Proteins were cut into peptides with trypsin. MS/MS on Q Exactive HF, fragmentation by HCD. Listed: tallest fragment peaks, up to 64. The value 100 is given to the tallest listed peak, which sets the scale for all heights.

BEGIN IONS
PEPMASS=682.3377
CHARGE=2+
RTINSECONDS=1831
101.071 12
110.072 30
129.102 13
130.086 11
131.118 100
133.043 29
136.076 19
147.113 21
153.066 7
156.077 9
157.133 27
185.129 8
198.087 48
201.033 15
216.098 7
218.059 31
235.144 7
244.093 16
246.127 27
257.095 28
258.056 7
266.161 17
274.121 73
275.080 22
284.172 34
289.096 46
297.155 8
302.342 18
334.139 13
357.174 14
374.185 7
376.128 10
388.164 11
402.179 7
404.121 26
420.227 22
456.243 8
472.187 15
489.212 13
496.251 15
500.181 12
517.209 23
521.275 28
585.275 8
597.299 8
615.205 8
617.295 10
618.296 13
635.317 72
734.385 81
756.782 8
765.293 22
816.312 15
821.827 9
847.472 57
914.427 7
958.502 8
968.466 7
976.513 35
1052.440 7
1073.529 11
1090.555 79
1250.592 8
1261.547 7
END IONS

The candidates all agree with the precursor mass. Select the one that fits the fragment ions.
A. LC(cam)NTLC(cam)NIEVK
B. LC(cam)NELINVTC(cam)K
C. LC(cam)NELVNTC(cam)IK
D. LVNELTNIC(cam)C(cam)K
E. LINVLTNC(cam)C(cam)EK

Selected: C, LC(cam)NELVNTC(cam)IK.

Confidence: 99%
What each peak is:
129.102  y1-H2O
130.086  y1-NH3
133.043  imm. C(cam)
147.113  y1
198.087  int NT-H2O
216.098  int NT
244.093  int NE
246.127  a2
274.121  b2
275.080  int C(cam)N
357.174  int NEL
376.128  int NTC(cam)
388.164  b3
404.121  int C(cam)NE
420.227  y3
456.243  int NELV
489.212  a4
500.181  b4-NH3
517.209  b4
521.275  y4
618.296  y5-NH3
635.317  y5
734.385  y6
847.472  y7
958.502  y8-H2O
976.513  y8
1073.529  y9-NH3
1090.555  y9
1250.592  y10
Probable second peptide in the scan: GC(cam)ALLGMEC(cam)HVC(cam)C(cam)PDHK [z=3] - b2 218.059, y2 284.172, b3 289.096, b4 402.179, y4 496.251, y6 816.312, y8 1052.440